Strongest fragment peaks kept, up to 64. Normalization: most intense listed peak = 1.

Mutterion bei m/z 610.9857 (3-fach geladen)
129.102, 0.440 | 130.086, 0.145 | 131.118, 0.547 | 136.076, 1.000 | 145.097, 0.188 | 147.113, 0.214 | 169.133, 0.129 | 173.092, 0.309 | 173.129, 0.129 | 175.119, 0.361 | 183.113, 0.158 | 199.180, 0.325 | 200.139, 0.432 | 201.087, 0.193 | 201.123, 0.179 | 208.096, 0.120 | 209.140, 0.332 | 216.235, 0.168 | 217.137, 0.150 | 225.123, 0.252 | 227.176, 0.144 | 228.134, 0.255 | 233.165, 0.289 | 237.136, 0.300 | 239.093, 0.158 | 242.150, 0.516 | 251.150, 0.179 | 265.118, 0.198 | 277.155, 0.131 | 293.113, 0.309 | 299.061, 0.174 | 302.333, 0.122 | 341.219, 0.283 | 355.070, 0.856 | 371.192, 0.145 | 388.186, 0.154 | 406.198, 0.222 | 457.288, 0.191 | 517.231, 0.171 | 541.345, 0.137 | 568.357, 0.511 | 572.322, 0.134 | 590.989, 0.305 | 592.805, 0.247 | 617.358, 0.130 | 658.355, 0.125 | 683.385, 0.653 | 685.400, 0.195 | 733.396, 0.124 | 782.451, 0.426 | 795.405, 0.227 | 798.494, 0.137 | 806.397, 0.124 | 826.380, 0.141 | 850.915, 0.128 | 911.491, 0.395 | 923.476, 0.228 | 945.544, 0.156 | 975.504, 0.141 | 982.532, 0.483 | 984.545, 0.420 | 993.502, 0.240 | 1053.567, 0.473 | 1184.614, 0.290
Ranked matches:
1. LQEYLMAAEVDARPPK (confidence 0.99)
Mods: none; Precursor mass error: +0.4 ppm; Intensity explained: 43%; Bonds covered: 11 of 15; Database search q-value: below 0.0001; Protein match: Putative SUN domain protein (QR46_0747, A0A132NYR4); Location: 61-76; Observed mass: 1829.935 Da
Fragment assignments:
129.102, 0.440 = y1-H2O | 130.086, 0.145 = y1-NH3 | 131.118, 0.547 = unknown | 136.076, 1.000 = Imm-Y | 145.097, 0.188 = unknown | 147.113, 0.214 = y1 | 169.133, 0.129 = unknown | 173.092, 0.309 = unknown | 173.129, 0.129 = unknown | 175.119, 0.361 = unknown | 183.113, 0.158 = unknown | 199.180, 0.325 = unknown | 200.139, 0.432 = unknown | 201.087, 0.193 = unknown | 201.123, 0.179 = unknown | 208.096, 0.120 = unknown | 209.140, 0.332 = unknown | 216.235, 0.168 = unknown | 217.137, 0.150 = unknown | 225.123, 0.252 = b2-NH3 | 227.176, 0.144 = unknown | 228.134, 0.255 = unknown | 233.165, 0.289 = unknown | 237.136, 0.300 = unknown | 239.093, 0.158 = unknown | 242.150, 0.516 = b2 | 251.150, 0.179 = unknown | 265.118, 0.198 = unknown | 277.155, 0.131 = unknown | 293.113, 0.309 = unknown | 299.061, 0.174 = unknown | 302.333, 0.122 = unknown | 341.219, 0.283 = y3 | 355.070, 0.856 = unknown | 371.192, 0.145 = b3 | 388.186, 0.154 = internal EYL-H2O | 406.198, 0.222 = internal EYL | 457.288, 0.191 = unknown | 517.231, 0.171 = b4-NH3 | 541.345, 0.137 = unknown | 568.357, 0.511 = y5 | 572.322, 0.134 = unknown | 590.989, 0.305 = unknown | 592.805, 0.247 = y11²⁺ | 617.358, 0.130 = unknown | 658.355, 0.125 = unknown | 683.385, 0.653 = y6 | 685.400, 0.195 = unknown | 733.396, 0.124 = unknown | 782.451, 0.426 = y7 | 795.405, 0.227 = y14²⁺ | 798.494, 0.137 = unknown | 806.397, 0.124 = unknown | 826.380, 0.141 = unknown | 850.915, 0.128 = y15-NH3²⁺ | 911.491, 0.395 = y8 | 923.476, 0.228 = unknown | 945.544, 0.156 = unknown | 975.504, 0.141 = unknown | 982.532, 0.483 = y9 | 984.545, 0.420 = unknown | 993.502, 0.240 = unknown | 1053.567, 0.473 = y10 | 1184.614, 0.290 = y11

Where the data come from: This one is from Giardia duodenalis assemblage B. The sample: strain: WBC6; material: trophozoites; genotype: wild type (untransfected); medium: modified TYI-S-33. Digested with trypsin. Recorded with HCD fragmentation (instrument: Q Exactive HF).